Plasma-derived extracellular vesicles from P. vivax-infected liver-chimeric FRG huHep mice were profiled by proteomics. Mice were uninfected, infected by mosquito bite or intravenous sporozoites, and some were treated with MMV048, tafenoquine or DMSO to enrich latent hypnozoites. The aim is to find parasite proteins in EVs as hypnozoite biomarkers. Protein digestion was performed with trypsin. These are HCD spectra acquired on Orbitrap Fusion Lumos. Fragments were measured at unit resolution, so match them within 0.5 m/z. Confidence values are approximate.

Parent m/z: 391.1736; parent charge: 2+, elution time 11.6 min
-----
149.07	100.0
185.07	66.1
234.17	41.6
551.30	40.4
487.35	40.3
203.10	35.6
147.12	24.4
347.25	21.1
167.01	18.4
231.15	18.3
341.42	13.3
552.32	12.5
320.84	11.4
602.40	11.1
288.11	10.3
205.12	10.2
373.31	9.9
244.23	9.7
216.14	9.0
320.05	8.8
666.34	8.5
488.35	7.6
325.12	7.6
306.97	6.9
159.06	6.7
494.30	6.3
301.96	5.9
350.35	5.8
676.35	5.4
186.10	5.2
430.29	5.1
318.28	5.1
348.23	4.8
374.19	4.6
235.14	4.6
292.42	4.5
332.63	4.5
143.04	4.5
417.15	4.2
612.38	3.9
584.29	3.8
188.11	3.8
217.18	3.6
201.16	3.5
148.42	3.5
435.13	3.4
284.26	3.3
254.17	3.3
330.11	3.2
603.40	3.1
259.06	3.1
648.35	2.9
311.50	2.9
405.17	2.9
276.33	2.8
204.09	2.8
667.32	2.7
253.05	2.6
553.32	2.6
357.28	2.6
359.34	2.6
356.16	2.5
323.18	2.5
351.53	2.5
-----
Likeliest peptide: DDGM(+15.99)LSK - 99%
Mods: oxidation on M4
Theoretical neutral mass: 780.3324 Da
Precursor error: +0.4 ppm
Matched intensity: 35%
Backbone bonds with an ion: 6 of 6
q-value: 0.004
Observed mass: 780.333 Da
Order taken from the database: none
Assignments: 147.12 is y1, 203.10 is a2, 216.14 is y2-H2O, 231.15 is b2, 234.17 is y2, 288.11 is b3, 347.25 is y3, 417.15 is b4-H2O, 435.13 is b4, 494.30 is y4, 551.30 is y5, 552.32 is y5 M+1, 648.35 is y6-H2O, 666.34 is y6, 667.32 is y6 M+1